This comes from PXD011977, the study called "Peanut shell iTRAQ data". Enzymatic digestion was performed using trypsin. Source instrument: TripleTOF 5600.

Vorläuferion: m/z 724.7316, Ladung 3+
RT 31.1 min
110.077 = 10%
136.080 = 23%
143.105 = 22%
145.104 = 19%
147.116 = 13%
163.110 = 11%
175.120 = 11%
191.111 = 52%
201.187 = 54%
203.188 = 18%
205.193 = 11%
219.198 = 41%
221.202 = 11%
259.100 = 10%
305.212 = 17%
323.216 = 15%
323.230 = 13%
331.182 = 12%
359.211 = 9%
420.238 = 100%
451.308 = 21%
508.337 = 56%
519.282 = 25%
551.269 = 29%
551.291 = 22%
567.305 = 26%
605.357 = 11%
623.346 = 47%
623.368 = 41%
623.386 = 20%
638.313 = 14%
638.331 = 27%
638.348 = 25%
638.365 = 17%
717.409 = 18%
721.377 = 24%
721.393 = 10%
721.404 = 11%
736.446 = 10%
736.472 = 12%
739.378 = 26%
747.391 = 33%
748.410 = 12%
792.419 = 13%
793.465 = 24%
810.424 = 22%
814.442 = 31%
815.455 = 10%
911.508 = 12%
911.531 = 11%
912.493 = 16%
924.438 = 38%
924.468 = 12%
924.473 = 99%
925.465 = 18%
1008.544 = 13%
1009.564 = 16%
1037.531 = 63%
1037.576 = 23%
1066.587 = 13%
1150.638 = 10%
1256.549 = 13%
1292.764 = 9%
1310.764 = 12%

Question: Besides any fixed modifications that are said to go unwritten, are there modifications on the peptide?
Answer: Yes (an iTRAQ 8-plex tag on the N-terminus, deamidation on N14 and an iTRAQ 8-plex tag on K16).

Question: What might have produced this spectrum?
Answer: (itraq8)-DFATANLIGATGLN(deam)GK(itraq8)
Reliability: very strong

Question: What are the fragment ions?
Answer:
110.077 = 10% unassigned
136.080 = 23% unassigned
143.105 = 22% unassigned
145.104 = 19% unassigned
147.116 = 13% unassigned
163.110 = 11% unassigned
175.120 = 11% unassigned
191.111 = 52% unassigned
201.187 = 54% unassigned
203.188 = 18% unassigned
205.193 = 11% unassigned
219.198 = 41% unassigned
221.202 = 11% unassigned
259.100 = 10% unassigned
305.212 = 17% intact tag
323.216 = 15% unassigned
323.230 = 13% unassigned
331.182 = 12% unassigned
359.211 = 9% unassigned
420.238 = 100% b1
451.308 = 21% unassigned
508.337 = 56% y2
519.282 = 25% unassigned
551.269 = 29% unassigned
551.291 = 22% unassigned
567.305 = 26% b2
605.357 = 11% y3-H2O
623.346 = 47% unassigned
623.368 = 41% y3
623.386 = 20% unassigned
638.313 = 14% unassigned
638.331 = 27% unassigned
638.348 = 25% b3
638.365 = 17% unassigned
717.409 = 18% y12^2
721.377 = 24% b4-H2O
721.393 = 10% unassigned
721.404 = 11% unassigned
736.446 = 10% y4
736.472 = 12% unassigned
739.378 = 26% b4
747.391 = 33% unassigned
748.410 = 12% unassigned
792.419 = 13% b5-H2O
793.465 = 24% y5
810.424 = 22% b5
814.442 = 31% unassigned
815.455 = 10% unassigned
911.508 = 12% unassigned
911.531 = 11% unassigned
912.493 = 16% unassigned
924.438 = 38% unassigned
924.468 = 12% unassigned
924.473 = 99% b6
925.465 = 18% unassigned
1008.544 = 13% unassigned
1009.564 = 16% a7
1037.531 = 63% unassigned
1037.576 = 23% b7
1066.587 = 13% unassigned
1150.638 = 10% b8
1256.549 = 13% unassigned
1292.764 = 9% unassigned
1310.764 = 12% unassigned